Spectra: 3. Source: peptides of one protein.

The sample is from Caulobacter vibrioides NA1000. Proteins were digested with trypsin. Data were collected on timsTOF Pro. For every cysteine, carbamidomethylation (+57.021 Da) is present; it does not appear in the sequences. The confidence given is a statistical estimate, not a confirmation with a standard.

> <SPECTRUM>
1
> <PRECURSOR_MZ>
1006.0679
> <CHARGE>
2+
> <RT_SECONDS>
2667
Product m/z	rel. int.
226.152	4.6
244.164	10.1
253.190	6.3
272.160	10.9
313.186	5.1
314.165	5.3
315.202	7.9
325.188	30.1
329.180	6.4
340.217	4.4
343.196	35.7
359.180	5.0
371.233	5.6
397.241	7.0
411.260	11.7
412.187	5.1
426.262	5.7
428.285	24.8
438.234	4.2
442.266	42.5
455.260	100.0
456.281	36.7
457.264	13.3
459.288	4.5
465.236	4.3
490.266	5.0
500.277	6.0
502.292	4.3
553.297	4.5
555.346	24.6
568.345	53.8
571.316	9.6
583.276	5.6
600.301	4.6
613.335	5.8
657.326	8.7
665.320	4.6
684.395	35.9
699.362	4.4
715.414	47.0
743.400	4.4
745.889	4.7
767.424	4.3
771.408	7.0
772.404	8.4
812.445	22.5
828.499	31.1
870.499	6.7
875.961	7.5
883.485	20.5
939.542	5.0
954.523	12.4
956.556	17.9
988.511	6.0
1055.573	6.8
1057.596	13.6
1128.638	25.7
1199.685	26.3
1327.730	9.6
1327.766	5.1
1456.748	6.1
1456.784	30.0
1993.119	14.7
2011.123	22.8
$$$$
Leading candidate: IASAIVEQAATQIFLPNPK, 99%
Labelled peaks:
- y2, 244.164
- b3, 272.160
- a4, 315.202
- b4-H2O, 325.188
- b4, 343.196
- a5, 428.285
- y4-NH3, 438.234
- y4, 455.260
- b5, 456.281
- internal TQIF, 490.266
- b6, 555.346
- y5, 568.345
- b7, 684.395
- y6, 715.414
- b8, 812.445
- y7, 828.499
- y16++, 870.499
- b9, 883.485
- y8-NH3, 939.542
- b10, 954.523
- y8, 956.556
- b11, 1055.573
- y9, 1057.596
- y10, 1128.638
- y11, 1199.685
- y12, 1327.730
- y13, 1456.784
- precursor, 2011.123

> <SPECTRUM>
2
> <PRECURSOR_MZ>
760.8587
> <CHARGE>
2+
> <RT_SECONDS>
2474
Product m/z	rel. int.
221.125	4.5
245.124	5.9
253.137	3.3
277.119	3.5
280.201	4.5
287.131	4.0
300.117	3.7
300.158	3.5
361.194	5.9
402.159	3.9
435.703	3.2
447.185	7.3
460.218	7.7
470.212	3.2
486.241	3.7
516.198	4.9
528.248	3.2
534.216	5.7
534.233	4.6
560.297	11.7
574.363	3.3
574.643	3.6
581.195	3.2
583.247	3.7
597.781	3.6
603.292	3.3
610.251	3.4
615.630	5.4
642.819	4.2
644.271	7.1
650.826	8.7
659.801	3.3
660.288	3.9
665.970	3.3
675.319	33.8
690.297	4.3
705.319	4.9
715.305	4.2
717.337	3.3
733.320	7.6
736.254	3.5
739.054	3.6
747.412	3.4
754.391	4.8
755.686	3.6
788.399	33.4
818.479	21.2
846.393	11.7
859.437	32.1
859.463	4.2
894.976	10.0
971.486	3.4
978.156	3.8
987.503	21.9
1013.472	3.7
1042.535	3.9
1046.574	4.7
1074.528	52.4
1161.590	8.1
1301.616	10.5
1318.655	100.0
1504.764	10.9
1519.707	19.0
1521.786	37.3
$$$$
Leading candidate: SDPFSQALDQAWR, 99%
Labelled peaks:
- internal SQA, 287.131
- b3, 300.117
- y2, 361.194
- b4, 447.185
- internal PFSQ, 460.218
- b5-H2O, 516.198
- b5, 534.216
- y4, 560.297
- b6-H2O, 644.271
- y11-H2O++, 650.826
- y5, 675.319
- a7, 705.319
- b7-H2O, 715.305
- y12++, 717.337
- b7, 733.320
- y6, 788.399
- b8, 846.393
- y7, 859.437
- y8, 987.503
- y9, 1074.528
- y11-NH3, 1301.616
- y11, 1318.655

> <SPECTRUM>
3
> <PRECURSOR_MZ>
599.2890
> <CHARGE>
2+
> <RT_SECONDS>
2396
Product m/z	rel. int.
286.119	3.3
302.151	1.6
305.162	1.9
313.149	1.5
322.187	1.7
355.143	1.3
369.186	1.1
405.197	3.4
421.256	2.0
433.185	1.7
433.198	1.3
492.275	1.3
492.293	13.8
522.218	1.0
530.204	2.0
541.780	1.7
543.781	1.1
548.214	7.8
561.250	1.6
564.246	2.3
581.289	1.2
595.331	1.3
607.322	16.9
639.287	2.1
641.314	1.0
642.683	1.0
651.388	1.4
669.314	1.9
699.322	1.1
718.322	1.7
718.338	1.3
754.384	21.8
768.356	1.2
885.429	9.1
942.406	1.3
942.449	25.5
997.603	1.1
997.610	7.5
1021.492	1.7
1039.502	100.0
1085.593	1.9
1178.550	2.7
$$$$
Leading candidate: SAPGMFDAVFR, 99%
Labelled peaks:
- y2-NH3, 305.162
- b4, 313.149
- y2, 322.187
- y6-NH3++, 369.186
- y3, 421.256
- y4, 492.293
- internal PGMFD, 548.214
- y5, 607.322
- y6, 754.384
- y7, 885.429
- y8, 942.449
- y9-H2O, 1021.492
- y9, 1039.502

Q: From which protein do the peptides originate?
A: Type IV secretion system protein virB4 (CCNA_02501, A0A0H3CAP0).

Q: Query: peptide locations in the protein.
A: SDPFSQALDQAWR (101-113), SAPGMFDAVFR (258-268), IASAIVEQAATQIFLPNPK (685-703).

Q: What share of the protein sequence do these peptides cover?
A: The sequence coverage is 43 of 794 residues, equal to 5%.